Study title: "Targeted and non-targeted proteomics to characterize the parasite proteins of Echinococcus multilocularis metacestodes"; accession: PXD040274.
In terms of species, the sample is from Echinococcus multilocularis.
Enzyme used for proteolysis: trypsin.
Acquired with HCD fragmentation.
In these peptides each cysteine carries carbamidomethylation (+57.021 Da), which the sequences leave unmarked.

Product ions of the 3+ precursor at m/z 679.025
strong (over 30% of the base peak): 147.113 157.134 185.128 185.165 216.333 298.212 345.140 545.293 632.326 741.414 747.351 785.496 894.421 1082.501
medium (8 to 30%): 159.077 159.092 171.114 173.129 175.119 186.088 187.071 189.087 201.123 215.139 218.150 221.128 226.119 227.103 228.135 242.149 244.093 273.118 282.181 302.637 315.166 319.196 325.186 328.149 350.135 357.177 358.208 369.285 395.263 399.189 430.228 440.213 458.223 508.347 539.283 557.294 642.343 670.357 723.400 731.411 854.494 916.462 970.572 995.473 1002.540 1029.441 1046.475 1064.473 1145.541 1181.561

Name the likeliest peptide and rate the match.
1) LALVTGGEIVSTFDSPETAK, probability 99%

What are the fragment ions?
147.113 -> y1, 157.134 -> a2, 159.077 -> TG internal, 185.128 -> b2, 187.071 -> GE internal, 189.087 -> ST internal, 201.123 -> y2-NH3, 218.150 -> y2, 227.103 -> PE internal, 244.093 -> GGE internal, 298.212 -> b3, 315.166 -> VTGG internal, 319.196 -> y3, 328.149 -> PET internal, 345.140 -> TGGE internal, 350.135 -> FDS internal, 357.177 -> GGEI internal, 399.189 -> PETA internal, 430.228 -> y4-H2O, 545.293 -> y5, 632.326 -> y6, 723.400 -> b8-H2O, 741.414 -> b8, 747.351 -> y7, 854.494 -> b9, 894.421 -> y8, 995.473 -> y9, 1082.501 -> y10, 1181.561 -> y11

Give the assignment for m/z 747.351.
m/z 747.351 corresponds to y7, i.e. the last 7 residues (DSPETAK), charge 1+.